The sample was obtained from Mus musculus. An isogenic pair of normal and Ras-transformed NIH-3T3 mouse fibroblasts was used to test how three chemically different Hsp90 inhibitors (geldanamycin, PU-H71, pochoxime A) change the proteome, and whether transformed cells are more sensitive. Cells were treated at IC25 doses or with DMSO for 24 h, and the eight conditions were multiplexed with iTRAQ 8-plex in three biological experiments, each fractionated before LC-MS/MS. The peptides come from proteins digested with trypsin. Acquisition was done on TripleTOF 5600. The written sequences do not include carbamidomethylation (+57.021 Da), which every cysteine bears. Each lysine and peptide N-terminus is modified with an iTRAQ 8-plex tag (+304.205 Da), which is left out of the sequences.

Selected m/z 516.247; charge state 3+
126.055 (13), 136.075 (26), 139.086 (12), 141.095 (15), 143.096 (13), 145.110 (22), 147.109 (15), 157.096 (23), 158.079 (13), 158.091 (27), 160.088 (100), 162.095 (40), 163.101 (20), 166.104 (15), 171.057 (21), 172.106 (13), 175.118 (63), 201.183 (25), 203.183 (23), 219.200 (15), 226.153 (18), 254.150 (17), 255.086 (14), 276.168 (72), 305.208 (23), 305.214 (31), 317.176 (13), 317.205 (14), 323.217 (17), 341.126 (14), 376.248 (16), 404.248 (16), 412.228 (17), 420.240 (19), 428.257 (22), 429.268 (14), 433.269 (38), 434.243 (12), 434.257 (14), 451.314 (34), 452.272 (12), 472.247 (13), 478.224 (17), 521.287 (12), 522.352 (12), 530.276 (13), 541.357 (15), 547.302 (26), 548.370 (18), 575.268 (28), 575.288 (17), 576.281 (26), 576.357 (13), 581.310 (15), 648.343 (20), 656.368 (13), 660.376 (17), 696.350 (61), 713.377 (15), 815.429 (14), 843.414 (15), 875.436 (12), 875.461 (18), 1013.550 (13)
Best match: FEDFEPSDTR
Probability correct: 99%
Molecular formula: C61[13C]7H99N16[15N]O24
Monoisotopic mass: 1545.7254 Da
Cleavages seen: 6 of 9
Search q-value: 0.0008
Taxon: Mus musculus
Explained peaks: 158.091 -> y1-NH3 | 175.118 -> y1 | 276.168 -> y2 | 305.214 -> tag ion | 452.272 -> b1 | 478.224 -> y4 | 696.350 -> b3 | 843.414 -> b4